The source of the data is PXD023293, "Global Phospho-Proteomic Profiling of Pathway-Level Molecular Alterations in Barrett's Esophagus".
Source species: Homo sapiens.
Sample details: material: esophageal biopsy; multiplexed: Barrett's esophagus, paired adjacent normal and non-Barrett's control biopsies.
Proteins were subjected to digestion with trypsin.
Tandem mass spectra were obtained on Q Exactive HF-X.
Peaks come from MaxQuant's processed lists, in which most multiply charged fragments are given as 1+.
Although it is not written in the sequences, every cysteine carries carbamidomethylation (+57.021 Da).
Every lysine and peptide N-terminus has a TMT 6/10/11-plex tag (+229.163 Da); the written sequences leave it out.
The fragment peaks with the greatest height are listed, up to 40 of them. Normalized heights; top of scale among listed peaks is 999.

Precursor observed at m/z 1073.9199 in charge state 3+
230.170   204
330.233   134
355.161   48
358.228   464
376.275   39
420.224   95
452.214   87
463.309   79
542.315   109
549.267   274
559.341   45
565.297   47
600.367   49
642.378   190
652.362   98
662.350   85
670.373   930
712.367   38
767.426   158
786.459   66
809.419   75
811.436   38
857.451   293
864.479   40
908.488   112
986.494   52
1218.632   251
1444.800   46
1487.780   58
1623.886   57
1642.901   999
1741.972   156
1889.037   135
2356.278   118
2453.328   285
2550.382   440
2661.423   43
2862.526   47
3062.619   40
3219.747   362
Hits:
#1 QPSQPPPQEIFVPTTKEPCHSK (almost certain, 99%)
PTMs: only the fixed ones
Precursor error: +0.4 ppm
Explained intensity: 94%
Backbone bonds with an ion: 15 of 21
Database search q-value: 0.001
Protein: Small proline-rich protein 3 (SPRR3, Q9UBC9)
Residues: 23-44
Protein's organism: Homo sapiens
Stretches of unproven order: P2-S3, P7-E9, P13-T14, T15-K16, P18-C19
Fragment assignments: cleaved tag 230.170, a1 330.233, internal PQE 355.161, b1 358.228, y1 376.275, y5-H2O(2+) 420.224, internal PPQE 452.214, y2 463.309, b3 542.315, internal PPPQE 549.267, internal PPQEI 565.297, y3 600.367, a4 642.378, b4-H2O 652.362, internal PPPQEI 662.350, b4 670.373, internal PPQEIF 712.367, b5 767.426, internal PTTKE 786.459, y5 857.451, b6 864.479, y6 986.494, b9 1218.632, y8 1444.800, y10 1642.901, y11 1741.972, y12 1889.037, y16 2356.278, y17 2453.328, y18 2550.382, y19-NH3 2661.423, y21 2862.526, precursor 3219.747